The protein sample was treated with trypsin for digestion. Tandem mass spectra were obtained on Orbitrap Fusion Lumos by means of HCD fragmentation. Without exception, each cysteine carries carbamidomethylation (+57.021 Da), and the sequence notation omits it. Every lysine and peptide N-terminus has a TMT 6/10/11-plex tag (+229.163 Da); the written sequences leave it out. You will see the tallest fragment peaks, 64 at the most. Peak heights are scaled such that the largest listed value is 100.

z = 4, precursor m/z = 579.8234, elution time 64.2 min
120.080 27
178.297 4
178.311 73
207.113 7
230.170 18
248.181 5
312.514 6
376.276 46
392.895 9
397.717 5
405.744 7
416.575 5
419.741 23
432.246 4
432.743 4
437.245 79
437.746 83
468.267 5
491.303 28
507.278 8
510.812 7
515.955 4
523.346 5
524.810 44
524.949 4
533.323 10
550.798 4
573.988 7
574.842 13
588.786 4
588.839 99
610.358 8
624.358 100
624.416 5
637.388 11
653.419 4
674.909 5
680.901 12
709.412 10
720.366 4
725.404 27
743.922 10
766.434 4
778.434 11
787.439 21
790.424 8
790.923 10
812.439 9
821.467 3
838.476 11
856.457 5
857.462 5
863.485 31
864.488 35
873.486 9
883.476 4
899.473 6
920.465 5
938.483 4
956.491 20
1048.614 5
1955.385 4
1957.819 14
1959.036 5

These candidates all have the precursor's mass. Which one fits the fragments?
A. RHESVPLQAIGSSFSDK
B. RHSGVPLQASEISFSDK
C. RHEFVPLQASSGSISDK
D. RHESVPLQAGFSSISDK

RHESVPLQAIGSSFSDK, option A.

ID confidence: confident, 99%
Fragment assignments:
| m/z | ion |
|---|---|
| 120.080 | Imm-F |
| 230.170 | intact tag |
| 312.514 | b6^3+ |
| 376.276 | y1 |
| 392.895 | b8^3+ |
| 397.717 | y5-18^2+ |
| 416.575 | b9^3+ |
| 419.741 | b5^2+ |
| 468.267 | b6^2+ |
| 491.303 | y2 |
| 524.810 | b7^2+ |
| 588.839 | b8^2+ |
| 624.358 | b9^2+ |
| 680.901 | b10^2+ |
| 709.412 | b11^2+ |
| 725.404 | y4 |
| 743.922 | b12-18^2+ |
| 787.439 | b13-18^2+ |
| 812.439 | y5 |
| 838.476 | b5 |
| 899.473 | y6 |
| 938.483 | y7-18 |
| 956.491 | y7 |
| 1048.614 | b7 |
Looks chimeric with: RVCLDPENFK, 3+, precursor 579.32. Ions: y2 523.346, y3 637.388, y4 766.434, y5 863.485, b5 873.486